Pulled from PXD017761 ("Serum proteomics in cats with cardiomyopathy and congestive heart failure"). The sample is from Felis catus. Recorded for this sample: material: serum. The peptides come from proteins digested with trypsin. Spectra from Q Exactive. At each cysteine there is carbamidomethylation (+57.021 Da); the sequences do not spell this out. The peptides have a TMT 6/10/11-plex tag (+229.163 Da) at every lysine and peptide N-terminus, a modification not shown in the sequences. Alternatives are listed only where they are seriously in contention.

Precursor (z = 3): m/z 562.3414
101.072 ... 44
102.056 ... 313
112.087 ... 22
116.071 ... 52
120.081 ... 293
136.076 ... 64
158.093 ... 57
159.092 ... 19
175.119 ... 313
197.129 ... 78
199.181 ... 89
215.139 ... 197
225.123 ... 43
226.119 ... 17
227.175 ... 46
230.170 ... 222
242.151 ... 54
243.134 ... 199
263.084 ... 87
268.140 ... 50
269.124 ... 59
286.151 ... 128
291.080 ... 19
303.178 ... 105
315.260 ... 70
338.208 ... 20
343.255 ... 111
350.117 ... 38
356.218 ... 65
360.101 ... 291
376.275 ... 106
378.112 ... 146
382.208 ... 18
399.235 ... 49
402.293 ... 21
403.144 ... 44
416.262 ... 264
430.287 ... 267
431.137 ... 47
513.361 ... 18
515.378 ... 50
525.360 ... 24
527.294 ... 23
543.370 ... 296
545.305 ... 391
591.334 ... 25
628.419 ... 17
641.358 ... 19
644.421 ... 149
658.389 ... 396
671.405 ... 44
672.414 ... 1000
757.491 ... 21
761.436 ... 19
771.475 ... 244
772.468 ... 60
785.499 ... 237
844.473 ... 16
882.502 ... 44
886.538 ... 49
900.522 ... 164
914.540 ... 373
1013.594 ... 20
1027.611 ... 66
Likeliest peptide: LSLEIELLELQR 99%
Modifications: only the fixed ones; Chemical formula: C73[13C]4H134N17[15N]O23; Calculated mass: 1683.9974 Da; Cleavages seen: 11 of 11; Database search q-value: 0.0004; Precursor neutral mass: 1684.002 Da; Order taken from the database: none
Assignments: 101.072 -> immonium Q, 102.056 -> immonium E, 112.087 -> immonium R-NH3, 158.093 -> y1-NH3, 175.119 -> y1, 199.181 -> int. LL-CO, 215.139 -> int. LE-CO, 225.123 -> int. LE-H2O, 227.175 -> int. LL, 230.170 -> intact tag, 242.151 -> int. LQ, 243.134 -> int. LE, 286.151 -> y2-NH3, 303.178 -> y2, 315.260 -> a1, 338.208 -> int. LEI-H2O, 343.255 -> b1, 356.218 -> int. LEI, 399.235 -> y3-NH3, 402.293 -> a2, 416.262 -> y3, 430.287 -> b2, 515.378 -> a3, 525.360 -> b3-H2O, 527.294 -> y4-H2O, 543.370 -> b3, 545.305 -> y4, 641.358 -> y5-NH3, 644.421 -> a4, 658.389 -> y5, 672.414 -> b4, 771.475 -> y6, 785.499 -> b5, 882.502 -> y7-H2O, 900.522 -> y7, 914.540 -> b6, 1013.594 -> y8